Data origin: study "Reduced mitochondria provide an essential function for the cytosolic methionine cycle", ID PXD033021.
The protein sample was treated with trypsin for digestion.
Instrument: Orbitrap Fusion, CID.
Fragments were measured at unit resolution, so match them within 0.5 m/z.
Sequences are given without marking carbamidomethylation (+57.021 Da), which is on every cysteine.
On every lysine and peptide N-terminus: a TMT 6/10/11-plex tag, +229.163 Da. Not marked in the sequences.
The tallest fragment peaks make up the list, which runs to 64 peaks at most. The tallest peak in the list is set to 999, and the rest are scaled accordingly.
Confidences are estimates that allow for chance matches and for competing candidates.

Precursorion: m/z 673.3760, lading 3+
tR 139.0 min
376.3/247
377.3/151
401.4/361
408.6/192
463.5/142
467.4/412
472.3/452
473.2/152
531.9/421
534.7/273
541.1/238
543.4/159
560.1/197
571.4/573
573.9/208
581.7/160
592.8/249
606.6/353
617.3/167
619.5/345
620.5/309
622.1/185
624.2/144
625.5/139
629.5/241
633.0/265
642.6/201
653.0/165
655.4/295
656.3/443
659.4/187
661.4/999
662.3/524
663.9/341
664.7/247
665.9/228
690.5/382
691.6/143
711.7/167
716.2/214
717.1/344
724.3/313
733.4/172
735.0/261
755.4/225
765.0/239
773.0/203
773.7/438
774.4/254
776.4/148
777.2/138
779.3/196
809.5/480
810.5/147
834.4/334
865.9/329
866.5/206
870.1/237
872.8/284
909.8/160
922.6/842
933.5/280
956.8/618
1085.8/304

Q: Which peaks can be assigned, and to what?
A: 401.4 y3, 472.3 y4, 473.2 y4 iso1, 531.9 b8²⁺, 543.4 y10²⁺, 571.4 y5, 619.5 b3, 690.5 b4, 691.6 b4 iso1, 724.3 b12²⁺, 774.4 b13²⁺, 809.5 b14²⁺, 834.4 b6, 865.9 b15²⁺, 922.6 b16²⁺, 933.5 b7, 956.8 y9, 1085.8 y10

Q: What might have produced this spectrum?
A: EFIASGVEGNDVVALLR
Assignment confidence: confident

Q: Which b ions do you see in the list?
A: b3, b4, b6, b7, b8, b12, b13, b14, b15 and b16.